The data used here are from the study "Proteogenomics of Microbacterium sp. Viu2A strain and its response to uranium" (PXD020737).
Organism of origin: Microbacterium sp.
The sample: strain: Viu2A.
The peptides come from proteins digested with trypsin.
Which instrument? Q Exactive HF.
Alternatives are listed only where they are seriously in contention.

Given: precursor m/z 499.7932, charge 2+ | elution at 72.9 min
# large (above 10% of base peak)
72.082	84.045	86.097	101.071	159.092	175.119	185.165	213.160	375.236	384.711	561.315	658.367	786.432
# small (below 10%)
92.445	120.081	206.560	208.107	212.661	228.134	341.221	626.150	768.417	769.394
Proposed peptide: LVQPWSLR
ID confidence: 99%
Modified residues: none
Chemical formula: C47H75N13O11
Error: +0.9 ppm
Backbone bonds with an ion: 5 of 7
Precursor neutral mass: 997.572 Da
Residues the ladder does not order: L1-V2, S6-L7
Peak identities: V immonium (72.082); Q-NH3 immonium (84.045); L/I immonium (86.097); Q immonium (101.071); W immonium (159.092); y1 (175.119); a2 (185.165); b2 (213.160); internal VQ (228.134); b3 (341.221); y3 (375.236); y6-H2O(2+) (384.711); y4 (561.315); y5 (658.367); y6-H2O (768.417); y6-NH3 (769.394); y6 (786.432)